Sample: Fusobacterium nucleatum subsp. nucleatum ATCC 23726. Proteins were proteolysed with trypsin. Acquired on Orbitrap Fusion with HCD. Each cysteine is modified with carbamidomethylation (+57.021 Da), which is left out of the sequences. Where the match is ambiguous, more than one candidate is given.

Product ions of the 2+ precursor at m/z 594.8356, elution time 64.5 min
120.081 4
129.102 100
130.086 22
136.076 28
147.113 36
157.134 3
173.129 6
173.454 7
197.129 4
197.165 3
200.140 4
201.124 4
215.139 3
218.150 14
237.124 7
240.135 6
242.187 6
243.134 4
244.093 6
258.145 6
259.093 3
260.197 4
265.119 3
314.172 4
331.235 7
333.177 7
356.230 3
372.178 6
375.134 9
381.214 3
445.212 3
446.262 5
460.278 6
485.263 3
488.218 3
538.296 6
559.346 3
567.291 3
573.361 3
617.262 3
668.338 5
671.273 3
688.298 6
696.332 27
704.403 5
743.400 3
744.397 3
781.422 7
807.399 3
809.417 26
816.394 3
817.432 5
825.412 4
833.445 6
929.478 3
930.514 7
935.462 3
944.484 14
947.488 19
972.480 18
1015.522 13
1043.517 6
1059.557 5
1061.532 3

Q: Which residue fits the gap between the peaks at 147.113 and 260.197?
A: It works out to 113.084, which fits leucine or isoleucine (L/I) (residue mass 113.084).

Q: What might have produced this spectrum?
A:
1) LKNEMLEAIK (secure, 99%)

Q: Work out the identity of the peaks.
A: y1 at 147.113, y2 at 260.197, y3 at 331.235, y4 at 460.278, y5 at 573.361, y6 at 704.403, y7 at 833.445, y8 at 947.488, y9 2+ at 538.296, b2 at 242.187, b3 at 356.230, b8 at 929.478, y1-H2O at 129.102, y1-NH3 at 130.086, int(LEA) at 314.172, int(NEM) at 375.134, int(MLEA) at 445.212, int(NEML) at 488.218
Looks chimeric with: KEIEELLGEK/2 at m/z 594.33, with b2 at 258.145, y3 at 333.177, y4 at 446.262, y5 at 559.346, y7 at 817.432, y8 at 930.514, y9 at 1059.557